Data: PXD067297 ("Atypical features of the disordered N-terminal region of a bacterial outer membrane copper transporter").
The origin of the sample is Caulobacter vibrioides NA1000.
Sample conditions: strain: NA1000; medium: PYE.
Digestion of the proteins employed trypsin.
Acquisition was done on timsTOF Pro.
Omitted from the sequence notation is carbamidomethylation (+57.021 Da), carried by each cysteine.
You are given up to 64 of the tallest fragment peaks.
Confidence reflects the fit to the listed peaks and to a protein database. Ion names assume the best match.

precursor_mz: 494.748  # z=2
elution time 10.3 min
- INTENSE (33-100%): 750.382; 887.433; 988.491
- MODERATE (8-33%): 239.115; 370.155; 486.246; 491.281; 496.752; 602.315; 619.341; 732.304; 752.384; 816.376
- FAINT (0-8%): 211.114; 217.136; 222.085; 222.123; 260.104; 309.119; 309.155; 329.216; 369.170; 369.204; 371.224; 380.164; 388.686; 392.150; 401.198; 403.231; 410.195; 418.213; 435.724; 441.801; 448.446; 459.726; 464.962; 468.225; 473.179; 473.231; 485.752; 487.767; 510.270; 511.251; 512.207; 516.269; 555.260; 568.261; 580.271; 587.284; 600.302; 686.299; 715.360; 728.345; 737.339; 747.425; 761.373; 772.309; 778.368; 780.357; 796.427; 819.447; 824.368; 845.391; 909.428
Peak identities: 239.12 b2; 369.17 b7-18(2+); 370.16 b3; 491.28 y5; 602.32 y6-17; 619.34 y6; 737.34 b7-18; 750.38 y7; 824.37 b8-18; 887.43 y8; 988.49 precursor
Shortlist:
- THMQGLSSK, 0.99
Modifications: none
Molecular formula: C40H69N13O14S
Intensity explained: 52%
Bond coverage: 4 of 8
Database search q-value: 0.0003
Protein match: DNA recombination protein RmuC homolog (CCNA_00272, A0A0H3C465)
Organism: Caulobacter vibrioides
Order not fixed by the main ion series: G5-K9